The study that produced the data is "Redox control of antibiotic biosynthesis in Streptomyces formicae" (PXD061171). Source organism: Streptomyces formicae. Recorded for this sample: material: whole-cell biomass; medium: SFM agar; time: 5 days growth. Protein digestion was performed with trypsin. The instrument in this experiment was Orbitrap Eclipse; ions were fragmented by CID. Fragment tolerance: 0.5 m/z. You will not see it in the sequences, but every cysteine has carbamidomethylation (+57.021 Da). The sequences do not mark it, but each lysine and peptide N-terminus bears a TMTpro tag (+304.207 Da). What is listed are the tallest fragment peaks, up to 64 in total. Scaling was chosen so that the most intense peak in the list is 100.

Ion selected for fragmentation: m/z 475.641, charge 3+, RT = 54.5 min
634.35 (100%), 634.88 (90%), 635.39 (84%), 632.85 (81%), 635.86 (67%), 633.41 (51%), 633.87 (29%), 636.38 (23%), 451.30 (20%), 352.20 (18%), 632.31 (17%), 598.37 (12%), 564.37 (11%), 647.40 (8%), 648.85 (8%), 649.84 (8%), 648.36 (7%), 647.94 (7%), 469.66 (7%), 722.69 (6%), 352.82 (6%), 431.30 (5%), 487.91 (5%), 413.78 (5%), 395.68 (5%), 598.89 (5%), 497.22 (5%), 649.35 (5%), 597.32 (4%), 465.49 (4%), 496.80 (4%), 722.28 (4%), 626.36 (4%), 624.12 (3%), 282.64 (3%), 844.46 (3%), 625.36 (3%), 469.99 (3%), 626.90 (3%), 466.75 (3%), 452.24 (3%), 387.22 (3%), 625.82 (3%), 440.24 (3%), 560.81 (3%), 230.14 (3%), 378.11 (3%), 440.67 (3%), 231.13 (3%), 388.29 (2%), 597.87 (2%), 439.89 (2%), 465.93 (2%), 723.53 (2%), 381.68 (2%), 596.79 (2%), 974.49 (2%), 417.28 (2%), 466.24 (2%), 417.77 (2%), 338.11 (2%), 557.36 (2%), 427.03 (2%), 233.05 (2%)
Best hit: RIESALK
Certainty: near certain
Modifications: only the fixed ones; Elemental formula: C51[13C]14H115N13[15N]4O17; Bond coverage: 4 of 6; From protein: Ribonuclease E (KY5_2715c, A0A291Q8D8); Position in protein: 632-638; Species: Streptomyces formicae; Precursor neutral mass: 1423.901 Da; Residues whose order the peaks leave open: R1-E3
Peak annotations: 635.39 [y3] | 451.30 [y1] | 352.20 [b3^2+] | 564.37 [y2] | 431.30 [b5^2+] | 487.91 [b6^2+] | 395.68 [b4^2+] | 452.24 [y1 M+1] | 974.49 [b6]